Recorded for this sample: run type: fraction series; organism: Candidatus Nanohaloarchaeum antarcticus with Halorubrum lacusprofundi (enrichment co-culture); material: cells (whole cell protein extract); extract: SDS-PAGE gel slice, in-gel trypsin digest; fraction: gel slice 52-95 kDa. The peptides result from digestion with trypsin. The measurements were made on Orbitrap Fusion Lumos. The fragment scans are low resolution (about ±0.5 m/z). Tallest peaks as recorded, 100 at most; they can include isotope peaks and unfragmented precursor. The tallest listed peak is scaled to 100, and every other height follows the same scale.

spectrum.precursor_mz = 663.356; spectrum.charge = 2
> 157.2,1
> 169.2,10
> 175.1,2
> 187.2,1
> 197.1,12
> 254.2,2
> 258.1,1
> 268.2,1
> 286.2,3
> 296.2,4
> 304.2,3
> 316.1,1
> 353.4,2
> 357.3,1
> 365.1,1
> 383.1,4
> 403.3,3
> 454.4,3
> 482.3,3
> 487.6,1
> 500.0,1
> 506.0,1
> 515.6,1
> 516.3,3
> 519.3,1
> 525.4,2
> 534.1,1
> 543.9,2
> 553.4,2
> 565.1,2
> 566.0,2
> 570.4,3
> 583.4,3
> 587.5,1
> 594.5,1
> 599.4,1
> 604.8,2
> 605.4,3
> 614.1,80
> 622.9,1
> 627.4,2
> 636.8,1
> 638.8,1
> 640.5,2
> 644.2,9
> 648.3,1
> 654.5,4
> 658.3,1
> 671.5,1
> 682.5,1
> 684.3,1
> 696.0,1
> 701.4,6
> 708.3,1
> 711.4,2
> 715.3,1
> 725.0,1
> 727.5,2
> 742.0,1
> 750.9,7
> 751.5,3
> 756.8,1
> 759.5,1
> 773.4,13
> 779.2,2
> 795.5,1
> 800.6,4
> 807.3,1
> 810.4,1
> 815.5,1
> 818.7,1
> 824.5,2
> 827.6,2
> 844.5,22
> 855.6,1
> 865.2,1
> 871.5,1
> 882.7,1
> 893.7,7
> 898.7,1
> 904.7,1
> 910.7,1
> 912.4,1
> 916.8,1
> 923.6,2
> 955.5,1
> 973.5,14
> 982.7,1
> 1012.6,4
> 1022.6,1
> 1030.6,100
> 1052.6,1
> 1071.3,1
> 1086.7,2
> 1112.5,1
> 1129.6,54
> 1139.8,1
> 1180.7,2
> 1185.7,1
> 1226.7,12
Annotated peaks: y1 at 175.1; y2 at 304.2; y3 at 403.3; y4 at 516.3; y5 at 644.2; y6 at 773.4; y7 at 844.5; y8 at 973.5; y9 at 1030.6; y10 at 1129.6; y11 at 1226.7; y11++ at 614.1; b2 at 197.1; b3 at 296.2; b5 at 482.3; y2-H2O at 286.2; y9-H2O at 1012.6; a2 at 169.2; a5 at 454.4
Candidate sequences:
#1 VPVGEAEQIVER (0.99)
Modified residues: none; Molecular formula: C57H96N16O20; Theoretical neutral mass: 1324.6987 Da; Bond coverage: 11 of 11; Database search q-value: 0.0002